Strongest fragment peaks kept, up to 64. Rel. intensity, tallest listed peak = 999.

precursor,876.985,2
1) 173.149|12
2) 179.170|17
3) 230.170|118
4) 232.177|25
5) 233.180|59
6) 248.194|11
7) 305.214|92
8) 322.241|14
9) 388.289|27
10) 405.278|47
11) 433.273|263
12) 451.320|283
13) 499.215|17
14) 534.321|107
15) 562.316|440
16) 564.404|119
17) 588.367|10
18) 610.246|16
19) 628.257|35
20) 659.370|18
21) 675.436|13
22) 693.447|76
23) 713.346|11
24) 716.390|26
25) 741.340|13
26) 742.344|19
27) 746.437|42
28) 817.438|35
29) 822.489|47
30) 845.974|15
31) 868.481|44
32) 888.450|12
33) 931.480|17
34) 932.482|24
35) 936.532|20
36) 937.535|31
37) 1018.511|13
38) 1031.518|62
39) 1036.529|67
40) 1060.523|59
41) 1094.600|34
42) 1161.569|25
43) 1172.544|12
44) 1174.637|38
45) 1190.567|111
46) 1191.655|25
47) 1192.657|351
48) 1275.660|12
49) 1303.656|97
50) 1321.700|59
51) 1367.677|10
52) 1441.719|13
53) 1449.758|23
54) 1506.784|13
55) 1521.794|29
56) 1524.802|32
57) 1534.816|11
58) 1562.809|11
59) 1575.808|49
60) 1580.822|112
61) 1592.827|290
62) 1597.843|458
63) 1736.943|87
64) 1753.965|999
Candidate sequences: {"(+304.21)-QEPGTNEEIK(+304.21)": "high"}
Modified residues: a TMTpro tag on the N-terminus and a TMTpro tag on K10; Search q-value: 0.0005; Protein match: Glutathione peroxidase (GPX4, A0A9F2R3F2); Taxon: Python bivittatus; Precursor neutral mass: 1751.955 Da; Residues whose order the peaks leave open: none
Fragment annotation: 305.214 -> cleaved tag; 405.278 -> a1; 433.273 -> b1; 451.320 -> y1; 499.215 -> internal PGTNE; 534.321 -> a2; 562.316 -> b2; 564.404 -> y2; 628.257 -> internal PGTNEE; 659.370 -> b3; 675.436 -> y3-H2O; 693.447 -> y3; 716.390 -> b4; 817.438 -> b5; 822.489 -> y4; 931.480 -> b6; 936.532 -> y5; 1060.523 -> b7; 1094.600 -> y7; 1172.544 -> b8-NH3; 1174.637 -> y8-NH3; 1191.655 -> y8

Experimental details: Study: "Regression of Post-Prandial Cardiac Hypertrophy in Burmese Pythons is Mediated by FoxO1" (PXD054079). In terms of species, the sample is from Python bivittatus. Sample conditions: material: heart ventricle tissue; mixed: pooled feeding timepoints (TMT multiplex). Protein cleavage by trypsin. The mass spectrometer used for acquisition was Q Exactive HF-X. Where isotope peaks gave a fragment's charge, it was converted to its singly charged m/z.